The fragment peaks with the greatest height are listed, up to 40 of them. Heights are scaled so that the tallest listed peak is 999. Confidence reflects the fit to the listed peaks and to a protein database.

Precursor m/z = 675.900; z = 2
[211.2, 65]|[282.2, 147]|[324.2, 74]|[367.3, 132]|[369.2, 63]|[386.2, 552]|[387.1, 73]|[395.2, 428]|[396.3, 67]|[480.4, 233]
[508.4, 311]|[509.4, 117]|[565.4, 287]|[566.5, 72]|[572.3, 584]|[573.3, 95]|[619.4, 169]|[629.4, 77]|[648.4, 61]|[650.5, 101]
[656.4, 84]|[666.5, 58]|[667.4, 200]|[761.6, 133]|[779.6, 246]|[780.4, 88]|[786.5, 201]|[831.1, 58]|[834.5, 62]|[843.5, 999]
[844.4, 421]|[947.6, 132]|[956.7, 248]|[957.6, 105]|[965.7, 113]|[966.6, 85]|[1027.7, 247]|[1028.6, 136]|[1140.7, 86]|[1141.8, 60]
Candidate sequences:
1. LPIALGLTWPNR 99%
Intensity explained: 91%
Bonds covered: 8 of 11
Source protein: 1-deoxy-D-xylulose 5-phosphate reductoisomerase (dxr, A0A9X5LVE6)
Measured neutral mass: 1349.785 Da
Order not shown by the fragments: L7-T8, P10-R12
What each peak is: b2 at 211.2; b3 at 324.2; a4 at 367.3; y3-NH3 at 369.2; y3 at 386.2; y3 isotope at 387.1; b4 at 395.2; b4 isotope at 396.3; a5 at 480.4; b5 at 508.4; b5 isotope at 509.4; b6 at 565.4; b6 isotope at 566.5; y4 at 572.3; y4 isotope at 573.3; y11^2 at 619.4; a7 at 650.5; y5-NH3 at 656.4; b8-H2O at 761.6; b8 at 779.6; b8 isotope at 780.4; y6 at 786.5; y7 at 843.5; y7 isotope at 844.4; b9-H2O at 947.6; y8 at 956.7; y8 isotope at 957.6; b9 at 965.7; b9 isotope at 966.6; y9 at 1027.7; y9 isotope at 1028.6; y10 at 1140.7; y10 isotope at 1141.8

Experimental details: The analysed material came from Cutibacterium granulosum DSM 20700. Digested with trypsin. Which instrument and fragmentation? Orbitrap Fusion Lumos and CID. The fragment scans are low resolution (about ±0.5 m/z).